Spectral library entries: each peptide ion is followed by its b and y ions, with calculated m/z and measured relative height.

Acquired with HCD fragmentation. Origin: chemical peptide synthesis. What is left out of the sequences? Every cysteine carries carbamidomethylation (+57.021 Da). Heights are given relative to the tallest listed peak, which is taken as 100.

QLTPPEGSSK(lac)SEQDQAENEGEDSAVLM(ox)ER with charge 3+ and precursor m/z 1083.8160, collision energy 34
* (1122.510, 100) (y10)
* (564.281, 98) (y4)
* (242.150, 72) (b2)
* (343.198, 53) (b3)
* (451.197, 52) (y3)
* (175.119, 50) (y1)
* (1565.675, 48) (y14)
* (304.162, 41) (y2)

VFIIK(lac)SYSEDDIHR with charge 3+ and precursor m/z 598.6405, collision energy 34
* (1121.486, 100) (y9)
* (871.390, 58) (y7)
* (247.144, 54) (b2)
* (1034.454, 43) (y8)
* (1321.602, 30) (y10)
* (175.119, 30) (y1)
* (655.316, 23) (y5)
* (425.262, 21) (y3)
* (661.305, 20) (y10²⁺)
* (784.358, 20) (y6)
* (540.289, 19) (y4)
* (360.228, 13) (b3)
* (312.178, 13) (y2)
* (717.847, 8) (y11²⁺)
* (1434.686, 5) (y11)
* (561.247, 4) (y9²⁺)
* (436.199, 3) (y7²⁺)
* (517.731, 2) (y8²⁺)
* (213.135, 1) (y3²⁺)
* (774.389, 1) (y12²⁺)
* (473.312, 1) (b4)
* (673.428, 1) (b5)
* (328.162, 1) (y5²⁺)
* (270.648, 1) (y4²⁺)
* (156.593, 1) (y2²⁺)

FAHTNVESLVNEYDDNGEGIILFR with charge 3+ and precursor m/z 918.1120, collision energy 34
* (904.525, 100) (y8)
* (718.461, 93) (y6)
* (548.355, 71) (y4)
* (435.271, 67) (y3)
* (886.405, 62) (b8)
* (999.489, 60) (b9)
* (175.119, 59) (y1)
* (1098.558, 51) (b10)
* (1248.622, 49) (y11)
* (322.187, 49) (y2)
* (670.331, 42) (b6)
* (799.373, 42) (b7)
* (1133.595, 31) (y10)
* (1018.568, 29) (y9)
* (847.504, 29) (y7)
* (1411.685, 27) (y12)
* (571.262, 23) (b5)
* (671.325, 22) (b12²⁺)
* (1341.643, 20) (b12)
* (1212.601, 18) (b11)
* (356.172, 18) (b3)
* (457.219, 15) (b4)
* (661.440, 13) (y5)
* (1654.771, 11) (y14)
* (443.706, 8) (b8²⁺)
* (1540.728, 7) (y13)
* (400.190, 6) (b7²⁺)
* (500.248, 5) (b9²⁺)
* (1619.734, 5) (b14)
* (229.113, 4) (b4²⁺)
* (549.783, 3) (b10²⁺)

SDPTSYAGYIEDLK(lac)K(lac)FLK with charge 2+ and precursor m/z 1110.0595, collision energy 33
* (1497.820, 100) (y11)
* (1568.857, 77) (y12)
* (1164.651, 72) (y8)
* (1277.735, 62) (y9)
* (607.381, 57) (y4)
* (807.497, 52) (y5)
* (920.582, 43) (y6)
* (147.113, 37) (y1)
* (1440.798, 33) (y10)
* (407.265, 28) (y3)
* (1035.609, 28) (y7)
* (1731.920, 21) (y13)
* (722.299, 20) (b7)
* (260.197, 16) (y2)
* (651.262, 13) (b6)
* (300.119, 12) (b3)
* (942.384, 12) (b9)
* (401.167, 12) (b4)
* (1818.952, 9) (y14)
* (488.199, 8) (b5)

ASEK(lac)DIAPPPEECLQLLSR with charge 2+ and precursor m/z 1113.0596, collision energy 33
* (603.262, 100) (b5)
* (787.383, 35) (b7)
* (488.235, 32) (b4)
* (716.346, 32) (b6)
* (175.119, 28) (y1)
* (375.235, 17) (y3)
* (488.319, 17) (y4)
* (262.151, 16) (y2)
* (729.462, 12) (y6)
* (616.378, 12) (y5)
* (288.119, 8) (b3)
* (884.436, 6) (b8)

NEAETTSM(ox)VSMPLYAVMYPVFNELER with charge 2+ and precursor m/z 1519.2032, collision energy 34
* (1003.521, 100) (y8)
* (1297.621, 50) (y22²⁺)
* (1297.625, 50) (y10)
* (175.119, 49) (y1)
* (244.093, 47) (b2)
* (1840.930, 27) (y15)
* (1630.793, 25) (y13)
* (315.130, 23) (b3)

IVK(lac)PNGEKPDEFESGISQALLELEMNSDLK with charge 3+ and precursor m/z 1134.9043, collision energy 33
* (1078.509, 100) (y9)
* (1191.593, 92) (y10)
* (836.382, 79) (y7)
* (949.466, 72) (y8)
* (1304.677, 63) (y11)
* (707.339, 58) (y6)
* (1375.714, 44) (y12)
* (147.113, 38) (y1)
* (260.197, 36) (y2)
* (950.470, 34) (b17²⁺)
* (576.299, 31) (y5)
* (1590.804, 30) (y14)
* (462.256, 27) (y4)
* (413.276, 24) (b3)
* (1503.772, 20) (y13)
* (213.160, 11) (b2)

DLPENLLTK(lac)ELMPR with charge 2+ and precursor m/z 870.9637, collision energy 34
* (946.503, 100) (y7)
* (1059.587, 87) (y8)
* (272.172, 59) (y2)
* (175.119, 48) (y1)
* (1286.714, 47) (y10)
* (845.455, 34) (y6)
* (1172.671, 29) (y9)
* (403.212, 25) (y3)
* (1512.809, 20) (y12)
* (1415.756, 20) (y11)
* (516.296, 16) (y4)
* (229.118, 14) (b2)
* (645.339, 14) (y5)
* (682.341, 9) (b6)
* (756.908, 5) (y12²⁺)

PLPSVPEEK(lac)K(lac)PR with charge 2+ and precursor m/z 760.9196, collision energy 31
* (1027.542, 100) (y7)
* (514.275, 37) (y7²⁺)
* (175.119, 26) (y1)
* (1310.695, 22) (y10)
* (211.144, 19) (b2)
* (655.851, 15) (y10²⁺)
* (272.172, 11) (y2)
* (1213.642, 6) (y9)
* (672.404, 5) (y4)
* (801.446, 5) (y5)
* (494.297, 5) (b5)
* (563.809, 4) (y8²⁺)
* (472.288, 3) (y3)
* (1126.610, 3) (y8)
* (395.229, 3) (b4)
* (308.197, 2) (b3)
* (525.279, 2) (b9²⁺)
* (930.489, 1) (y6)
* (607.325, 1) (y9²⁺)
* (712.393, 1) (y11²⁺)

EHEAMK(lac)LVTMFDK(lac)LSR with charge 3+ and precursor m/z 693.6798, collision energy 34
* (1069.535, 100) (y8)
* (837.446, 86) (y6)
* (798.345, 76) (b6)
* (968.487, 53) (y7)
* (911.429, 47) (b7)
* (690.378, 40) (y5)
* (175.119, 36) (y1)
* (575.351, 33) (y4)
* (1168.603, 28) (y9)
* (598.229, 25) (b5)
* (399.676, 17) (b6²⁺)
* (467.188, 16) (b4)
* (1010.498, 12) (b8)
* (375.235, 10) (y3)
* (267.109, 10) (b2)
* (262.151, 9) (y2)
* (556.276, 9) (b9²⁺)
* (396.151, 7) (b3)
* (484.747, 7) (y7²⁺)
* (456.218, 6) (b7²⁺)
* (419.227, 6) (y6²⁺)

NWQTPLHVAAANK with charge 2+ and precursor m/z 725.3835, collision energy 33
* (920.531, 100) (y9)
* (1021.579, 56) (y10)
* (301.130, 51) (b2)
* (429.188, 39) (b3)
* (474.267, 32) (y5)
* (710.394, 25) (y7)
* (261.156, 23) (y2)
* (1149.637, 20) (y11)
* (573.336, 20) (y6)
* (147.113, 17) (y1)
* (332.193, 14) (y3)
* (403.230, 14) (y4)
* (530.236, 12) (b4)
* (1118.574, 7) (b10)
* (460.769, 6) (y9²⁺)
* (1189.611, 6) (b11)
* (1047.537, 6) (b9)
* (668.362, 6) (y12²⁺)
* (976.500, 5) (b8)
* (877.432, 5) (b7)
* (511.293, 5) (y10²⁺)
* (823.478, 5) (y8)
* (355.701, 4) (y7²⁺)
* (1303.654, 3) (b12)
* (575.322, 3) (y11²⁺)

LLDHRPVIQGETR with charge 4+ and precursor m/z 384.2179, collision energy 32
* (416.245, 100) (b7²⁺)
* (276.167, 69) (y2)
* (462.231, 66) (y4)
* (472.787, 40) (b8²⁺)
* (175.119, 22) (y1)
* (405.209, 14) (y3)
* (536.817, 12) (b9²⁺)
* (366.711, 11) (b6²⁺)
* (565.327, 10) (b10²⁺)
* (227.175, 10) (b2)
* (831.484, 9) (b7)
* (342.202, 6) (b3)
* (635.362, 5) (b5)
* (590.289, 5) (y5)
* (277.833, 5) (b7³⁺)
* (318.185, 4) (b5²⁺)
* (398.223, 4) (y10³⁺)
* (654.344, 3) (y11²⁺)
* (528.301, 2) (y9²⁺)
* (352.190, 2) (y6²⁺)
* (944.568, 2) (b8)
* (436.565, 2) (y11³⁺)
* (596.831, 1) (y10²⁺)
* (240.134, 1) (b4²⁺)
* (138.587, 1) (y2²⁺)
* (315.527, 1) (b8³⁺)
* (479.261, 1) (b4)
* (244.810, 1) (b6³⁺)
* (474.260, 1) (y12³⁺)
* (629.849, 1) (b11²⁺)
* (295.648, 1) (y5²⁺)
* (401.725, 1) (y7²⁺)
* (352.537, 1) (y9³⁺)

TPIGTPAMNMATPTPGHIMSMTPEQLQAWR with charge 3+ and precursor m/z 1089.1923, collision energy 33
* (1477.693, 100) (y12)
* (1027.532, 94) (y8)
* (941.459, 88) (y16²⁺)
* (1346.652, 73) (y11)
* (175.119, 60) (y1)
* (1128.580, 51) (y9)
* (1249.093, 51) (y22²⁺)
* (199.108, 47) (b2)
* (1881.910, 45) (y16)
* (1398.658, 37) (y25²⁺)
* (369.213, 37) (b4)
* (312.192, 37) (b3)

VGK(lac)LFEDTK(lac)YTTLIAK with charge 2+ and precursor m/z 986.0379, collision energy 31
* (357.213, 100) (b3)
* (1354.710, 20) (y11)
* (218.150, 19) (y2)
* (1501.778, 17) (y12)
* (331.234, 14) (y3)
* (470.297, 12) (b4)
* (1225.667, 12) (y10)
* (809.477, 11) (y7)
* (646.413, 10) (y6)
* (1614.863, 9) (y13)
* (444.318, 9) (y4)
* (617.366, 7) (b5)
* (147.113, 7) (y1)
* (1110.641, 6) (y9)
* (1009.593, 6) (y8)
* (545.366, 4) (y5)
* (861.435, 2) (b7)
* (746.408, 2) (b6)
* (877.467, 1) (b14²⁺)
* (1325.662, 1) (b10)
* (1872.000, 1) (y15)
* (1753.926, 1) (b14)
* (1527.758, 1) (b12)
* (912.985, 1) (b15²⁺)
* (936.504, 1) (y15²⁺)